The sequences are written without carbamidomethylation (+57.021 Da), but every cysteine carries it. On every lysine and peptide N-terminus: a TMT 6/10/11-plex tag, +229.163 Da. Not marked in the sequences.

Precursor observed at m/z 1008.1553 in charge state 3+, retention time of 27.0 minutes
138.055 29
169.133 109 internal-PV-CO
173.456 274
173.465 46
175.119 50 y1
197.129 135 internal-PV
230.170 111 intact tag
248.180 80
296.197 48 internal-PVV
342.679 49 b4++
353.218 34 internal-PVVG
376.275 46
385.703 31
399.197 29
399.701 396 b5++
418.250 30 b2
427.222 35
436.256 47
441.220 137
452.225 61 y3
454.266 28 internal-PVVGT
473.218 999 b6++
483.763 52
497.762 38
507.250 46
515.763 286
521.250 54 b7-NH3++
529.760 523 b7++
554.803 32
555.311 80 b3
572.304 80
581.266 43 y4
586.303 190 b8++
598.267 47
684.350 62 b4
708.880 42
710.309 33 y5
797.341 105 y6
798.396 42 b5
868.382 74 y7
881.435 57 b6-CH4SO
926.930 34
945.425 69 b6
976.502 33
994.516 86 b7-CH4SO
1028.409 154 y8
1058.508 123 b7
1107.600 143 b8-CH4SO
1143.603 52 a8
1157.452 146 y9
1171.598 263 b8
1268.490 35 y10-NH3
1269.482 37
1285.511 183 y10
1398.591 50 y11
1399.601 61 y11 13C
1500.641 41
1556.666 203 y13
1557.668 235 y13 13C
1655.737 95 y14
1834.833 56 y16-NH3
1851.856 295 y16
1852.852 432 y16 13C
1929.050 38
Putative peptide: TSHENM(ox)LIPVVGTLQECASEENYR [very high]
Mods: oxidation on M6; Molecular formula: C124[13C]4H205N34[15N]O45S2; Calculated monoisotopic mass: 3021.4375 Da; Precursor mass error: +2.2 ppm; Explained intensity: 79%; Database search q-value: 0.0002; Species: Homo sapiens; Observed mass: 3021.444 Da; Stretches of unproven order: T1-S2, P9-V10, G12-T13, N22-Y23

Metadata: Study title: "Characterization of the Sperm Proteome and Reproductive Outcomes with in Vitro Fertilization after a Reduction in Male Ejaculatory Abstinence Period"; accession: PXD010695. Sample organism: Homo sapiens. The study asks why semen from a short ejaculatory abstinence gives better sperm quality and IVF outcomes. Normal men gave a semen sample after 3–7 days of abstinence and a second one after 1–3 hours, and sperm proteomes and protein lysine modifications were compared between the two abstinence periods. Conditions of this sample: material: sperm from semen; clinical group: normal. enzyme=trypsin. Acquisition details: instrument Orbitrap Fusion, fragmentation HCD.